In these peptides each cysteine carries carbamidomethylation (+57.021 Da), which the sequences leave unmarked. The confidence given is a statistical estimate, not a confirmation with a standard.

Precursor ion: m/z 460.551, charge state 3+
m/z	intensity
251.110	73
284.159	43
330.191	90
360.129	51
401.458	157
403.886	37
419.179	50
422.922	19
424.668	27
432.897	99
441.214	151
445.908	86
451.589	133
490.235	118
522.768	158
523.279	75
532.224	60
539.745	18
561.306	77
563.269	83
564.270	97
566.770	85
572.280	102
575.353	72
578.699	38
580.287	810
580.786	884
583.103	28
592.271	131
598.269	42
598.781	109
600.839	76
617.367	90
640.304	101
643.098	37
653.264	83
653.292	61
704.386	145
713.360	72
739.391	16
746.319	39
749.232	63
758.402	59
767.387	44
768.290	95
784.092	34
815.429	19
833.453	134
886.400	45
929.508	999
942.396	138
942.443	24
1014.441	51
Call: GYDDPQTQKEAK (strong, 90%)
Modified residues: none | Theoretical neutral mass: 1378.6365 Da | Share of listed intensity explained: 48% | Bonds covered: 4 of 11 | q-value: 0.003 | Protein: Uncharacterized protein (CHLRE_09g393200v5, A0A2K3DDD4) | Neutral mass: 1378.631 Da | Order not shown by the fragments: G1-Y2, P5-Q6, T7-K12
Peak assignments:
522.768: y9(2+)
580.287: y10(2+)
580.786: y10(2+) 13C
653.292: y11-17(2+)
704.386: y6
815.429: y7-17
929.508: y8

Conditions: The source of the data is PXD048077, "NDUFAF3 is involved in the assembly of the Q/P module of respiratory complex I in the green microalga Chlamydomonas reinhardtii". Taxonomy: Chlamydomonas reinhardtii. Sample details: material: purified mitochondria; extract: immunoprecipitation eluate. The sample was digested using trypsin. Acquisition instrument: Q Exactive.